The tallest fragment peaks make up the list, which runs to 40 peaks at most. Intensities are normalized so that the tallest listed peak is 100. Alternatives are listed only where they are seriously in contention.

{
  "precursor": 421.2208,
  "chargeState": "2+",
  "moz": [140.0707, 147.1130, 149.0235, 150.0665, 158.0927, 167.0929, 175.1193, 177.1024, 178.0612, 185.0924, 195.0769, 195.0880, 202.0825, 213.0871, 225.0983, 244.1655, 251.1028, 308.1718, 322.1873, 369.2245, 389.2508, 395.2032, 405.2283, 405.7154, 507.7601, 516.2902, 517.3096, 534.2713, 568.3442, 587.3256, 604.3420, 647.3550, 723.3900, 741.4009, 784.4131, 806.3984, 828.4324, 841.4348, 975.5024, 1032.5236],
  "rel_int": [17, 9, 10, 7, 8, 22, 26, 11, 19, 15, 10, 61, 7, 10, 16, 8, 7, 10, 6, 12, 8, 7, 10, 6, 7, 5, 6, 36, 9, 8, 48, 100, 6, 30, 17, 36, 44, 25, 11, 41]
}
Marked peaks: y1-NH3 158.0927, a2 167.0929, y1 175.1193, b2 195.0880, b3 308.1718, y3 405.2283, y4 534.2713, y5 647.3550, y6 784.4131, prec 841.4348
Best match: GHLEMVR
Est. probability: 99%
Next best: nothing close
Mods: none; Monoisotopic mass: 840.4276 Da; Explained intensity: 42%; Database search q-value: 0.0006; Protein's organism: Mus musculus; Measured neutral mass: 840.427 Da; Order not fixed by the main ion series: M5-V6

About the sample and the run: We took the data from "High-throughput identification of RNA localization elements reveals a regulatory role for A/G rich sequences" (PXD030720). Source organism: Mus musculus. Sample details: material: RNA pull-down eluate from differentiated neuronal cell lysate; extract: desthiobiotinylated RNA affinity purification. Peptides were produced with trypsin as the protease. MS used: Q Exactive HF. The software merged each recognised isotope cluster into one peak at charge 1.